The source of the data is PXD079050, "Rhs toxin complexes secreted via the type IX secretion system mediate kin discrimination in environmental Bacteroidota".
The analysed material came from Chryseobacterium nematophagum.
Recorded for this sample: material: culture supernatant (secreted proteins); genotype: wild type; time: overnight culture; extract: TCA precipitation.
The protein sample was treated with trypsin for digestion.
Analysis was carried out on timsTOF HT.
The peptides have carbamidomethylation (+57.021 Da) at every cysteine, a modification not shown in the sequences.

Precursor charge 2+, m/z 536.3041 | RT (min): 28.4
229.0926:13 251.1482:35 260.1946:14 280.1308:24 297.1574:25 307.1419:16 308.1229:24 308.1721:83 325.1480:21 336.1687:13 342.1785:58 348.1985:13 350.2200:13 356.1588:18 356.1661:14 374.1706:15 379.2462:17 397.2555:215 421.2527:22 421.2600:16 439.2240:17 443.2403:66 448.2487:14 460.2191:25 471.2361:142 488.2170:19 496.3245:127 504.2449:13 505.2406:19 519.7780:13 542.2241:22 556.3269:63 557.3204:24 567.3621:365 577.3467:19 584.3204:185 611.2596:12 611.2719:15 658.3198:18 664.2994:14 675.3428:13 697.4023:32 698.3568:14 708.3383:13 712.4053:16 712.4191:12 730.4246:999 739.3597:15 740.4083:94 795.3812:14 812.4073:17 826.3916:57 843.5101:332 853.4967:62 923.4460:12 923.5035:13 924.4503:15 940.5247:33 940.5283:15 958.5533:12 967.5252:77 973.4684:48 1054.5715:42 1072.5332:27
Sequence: NNIYAVHLK, 0.99
Molecular formula: C49H78N14O13
Calculated mass: 1070.5873 Da
Precursor mass error: +5.9 ppm
Matched intensity: 67%
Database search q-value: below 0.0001
Order not shown by the fragments: L8-K9
Explained peaks:
229.0926 13 b2+
251.1482 35 internal-HL
260.1946 14 y2+
280.1308 24 ?
297.1574 25 ?
307.1419 16 ?
308.1229 24 ?
308.1721 83 internal-AVH
325.1480 21 b3-NH3+
336.1687 13 ?
342.1785 58 b3+
348.1985 13 ?
350.2200 13 internal-VHL
356.1588 18 ?
356.1661 14 ?
374.1706 15 ?
379.2462 17 y3-H2O+
397.2555 215 y3+
421.2527 22 internal-AVHL
421.2600 16 ?
439.2240 17 ?
443.2403 66 ?
448.2487 14 ?
460.2191 25 ?
471.2361 142 internal-YAVH
488.2170 19 b4-NH3+
496.3245 127 y4+
504.2449 13 ?
505.2406 19 b4+
519.7780 13 ?
542.2241 22 ?
556.3269 63 ?
557.3204 24 ?
567.3621 365 y5+
577.3467 19 ?
584.3204 185 ?
611.2596 12 ?
611.2719 15 ?
658.3198 18 b6-NH3+
664.2994 14 ?
675.3428 13 b6+
697.4023 32 ?
698.3568 14 ?
708.3383 13 ?
712.4053 16 ?
712.4191 12 ?
730.4246 999 y6+
739.3597 15 ?
740.4083 94 ?
795.3812 14 b7-NH3+
812.4073 17 b7+
826.3916 57 ?
843.5101 332 y7+
853.4967 62 ?
923.4460 12 ?
923.5035 13 ?
924.4503 15 ?
940.5247 33 y8-NH3+
940.5283 15 ?
958.5533 12 ?
967.5252 77 ?
973.4684 48 ?
1054.5715 42 ?
1072.5332 27 ?